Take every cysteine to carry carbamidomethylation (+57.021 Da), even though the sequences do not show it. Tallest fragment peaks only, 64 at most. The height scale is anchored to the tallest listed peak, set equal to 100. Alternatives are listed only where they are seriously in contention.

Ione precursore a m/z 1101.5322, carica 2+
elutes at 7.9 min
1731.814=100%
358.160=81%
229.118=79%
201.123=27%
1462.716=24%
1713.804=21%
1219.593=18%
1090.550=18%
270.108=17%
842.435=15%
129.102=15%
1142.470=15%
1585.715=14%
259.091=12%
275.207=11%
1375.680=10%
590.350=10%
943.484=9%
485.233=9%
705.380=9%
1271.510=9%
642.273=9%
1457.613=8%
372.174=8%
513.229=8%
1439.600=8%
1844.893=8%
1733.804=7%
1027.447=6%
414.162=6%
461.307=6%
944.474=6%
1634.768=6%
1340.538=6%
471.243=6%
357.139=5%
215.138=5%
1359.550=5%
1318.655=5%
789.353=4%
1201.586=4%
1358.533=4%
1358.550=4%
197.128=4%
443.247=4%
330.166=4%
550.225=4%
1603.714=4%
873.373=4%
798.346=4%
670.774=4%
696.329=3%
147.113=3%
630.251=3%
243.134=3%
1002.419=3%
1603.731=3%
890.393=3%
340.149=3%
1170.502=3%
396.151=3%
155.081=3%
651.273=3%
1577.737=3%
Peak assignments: 147.11 [y1 +K], 275.21 [y2 +K], 461.31 [y4 +SV], 590.35 [y5 +E], 705.38 [y6 +D], 842.44 [y7 +H], 943.48 [y8 +T], 1090.55 [y9 +F], 1219.59 [y10 +E], 1318.66 [y11 +V], 1375.68 [y12 +G], 1462.72 [y13 +S], 1577.74 [y14 +D], 1634.77 [y15 +G], 1731.81 [y16 +P], 1844.89 [y17 +L], 229.12 [b2 +VE], 358.16 [b3 +E], 471.24 [b4 +L], 129.10 [y1-H2O], 1201.59 [y10-H2O], 1713.80 [y16-H2O], 340.15 [b3-H2O], 201.12 [a2], 330.17 [a3], 443.25 [a4], 155.08 [internal-PG], 215.14 [internal-EL-CO], 243.13 [internal-EL], 259.09 [internal-EE], 270.11 [internal-PGD], 357.14 [internal-PGDS], 372.17 [internal-EEL], 414.16 [internal-PGDSG], 513.23 [internal-PGDSGV]
First choice: VEELPGDSGVEFTHDESVKK (confidence 99%)
Elemental formula: C95H148N24O36
Matched intensity: 78%
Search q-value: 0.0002

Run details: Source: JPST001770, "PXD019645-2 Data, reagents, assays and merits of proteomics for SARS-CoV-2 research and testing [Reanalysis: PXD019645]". The digesting enzyme was trypsin. The mass spectrometer was Orbitrap Fusion Lumos.